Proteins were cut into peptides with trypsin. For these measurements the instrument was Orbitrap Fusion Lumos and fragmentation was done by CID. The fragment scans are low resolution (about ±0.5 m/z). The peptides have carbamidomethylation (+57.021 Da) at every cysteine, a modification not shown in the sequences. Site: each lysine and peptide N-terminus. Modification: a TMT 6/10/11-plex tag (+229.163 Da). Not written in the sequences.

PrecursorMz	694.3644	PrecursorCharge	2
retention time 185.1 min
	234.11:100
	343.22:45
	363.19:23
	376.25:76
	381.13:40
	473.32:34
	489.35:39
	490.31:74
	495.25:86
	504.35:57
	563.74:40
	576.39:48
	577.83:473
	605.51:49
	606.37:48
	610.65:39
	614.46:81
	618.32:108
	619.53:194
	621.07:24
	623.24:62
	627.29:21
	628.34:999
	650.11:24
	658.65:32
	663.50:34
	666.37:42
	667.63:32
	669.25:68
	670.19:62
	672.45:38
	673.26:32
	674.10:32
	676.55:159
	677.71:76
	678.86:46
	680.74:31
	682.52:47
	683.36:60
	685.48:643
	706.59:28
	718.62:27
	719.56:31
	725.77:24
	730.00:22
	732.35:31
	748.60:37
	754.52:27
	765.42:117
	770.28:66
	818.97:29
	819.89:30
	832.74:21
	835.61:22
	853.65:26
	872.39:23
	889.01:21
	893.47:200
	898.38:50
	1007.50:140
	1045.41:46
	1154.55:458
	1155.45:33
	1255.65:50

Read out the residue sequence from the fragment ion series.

The precursor ion (m/z 694.3644, charge 2+) has a neutral mass of 1386.714 Da.

We read the y series from the C-terminus, starting from water plus a proton (19.018):
y2 234.11: +215.09 = maybe N + T, or Q + S; order not shown
y3 381.13: +147.02 = F
y4 495.25: +114.12 = N
y5 623.24: +127.99 = Q
y6 770.28: +147.04 = F
y7 898.38: +128.10 = Q
y8 1045.41: +147.03 = F
Interval from the last y ion to the full peptide (MH+): 342.31 = L/I with the terminal +229.16

b-ion series, N-terminus onward, starting at 1.007 (a proton):
b1 343.22: +342.21 = L/I with the terminal +229.16
b2 490.31: +147.09 = F
b3 618.32: +128.01 = Q
b4 765.42: +147.10 = F
b5 893.47: +128.05 = Q
b6 1007.50: +114.03 = N
b7 1154.55: +147.05 = F
b8 1255.65: +101.10 = T
Remaining mass between the last b ion and MH+ - H2O: 114.06 = N

Peptide match IFQFQNFTN; calc. mass 1386.713 Da. Note that the steps do not separate L from I.

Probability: 0.99
Fragment ions:
234.11 → y(2)
343.22 → b(1)
363.19 → y(3)-H2O
381.13 → y(3)
490.31 → b(2)
495.25 → y(4)
618.32 → b(3)
623.24 → y(5)
685.48 → precursor-H2O^2
765.42 → b(4)
770.28 → y(6)
893.47 → b(5)
898.38 → y(7)
1007.50 → b(6)
1045.41 → y(8)
1154.55 → b(7)
1155.45 → b(7) isotope
1255.65 → b(8)